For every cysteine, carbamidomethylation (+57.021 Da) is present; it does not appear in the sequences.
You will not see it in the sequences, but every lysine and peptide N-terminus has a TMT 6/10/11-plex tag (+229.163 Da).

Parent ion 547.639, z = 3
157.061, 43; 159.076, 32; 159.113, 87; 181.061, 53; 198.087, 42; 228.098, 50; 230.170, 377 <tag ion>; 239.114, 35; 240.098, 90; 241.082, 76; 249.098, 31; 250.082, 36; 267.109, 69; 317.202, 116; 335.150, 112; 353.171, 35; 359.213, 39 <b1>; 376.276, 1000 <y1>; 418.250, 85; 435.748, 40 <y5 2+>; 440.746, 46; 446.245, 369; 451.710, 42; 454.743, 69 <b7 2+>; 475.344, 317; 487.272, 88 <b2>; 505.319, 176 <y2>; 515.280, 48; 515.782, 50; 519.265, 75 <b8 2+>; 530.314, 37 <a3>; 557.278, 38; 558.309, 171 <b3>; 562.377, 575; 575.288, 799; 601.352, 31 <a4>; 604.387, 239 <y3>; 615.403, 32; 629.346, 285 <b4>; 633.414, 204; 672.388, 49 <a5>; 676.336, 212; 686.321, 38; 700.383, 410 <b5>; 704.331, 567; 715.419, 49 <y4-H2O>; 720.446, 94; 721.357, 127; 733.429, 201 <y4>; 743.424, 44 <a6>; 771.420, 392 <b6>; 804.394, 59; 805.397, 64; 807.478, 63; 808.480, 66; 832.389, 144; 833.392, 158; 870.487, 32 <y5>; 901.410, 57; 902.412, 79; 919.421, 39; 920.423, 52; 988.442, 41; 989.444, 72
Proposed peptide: EQAAAAHEVEK [99%]
Calculated mass: 1639.8935 Da; Bonds covered: 10 of 10; From protein: Kinectin 1 (Ktn1, A0A8I6A4W2); Species: Rattus norvegicus; Order not fixed by the main ion series: none

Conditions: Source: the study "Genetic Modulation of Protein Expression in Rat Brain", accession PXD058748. The material is from Rattus norvegicus. The sample: material: whole brain. For digestion, trypsin was used. Fragmentation by HCD; spectra measured on Orbitrap Fusion.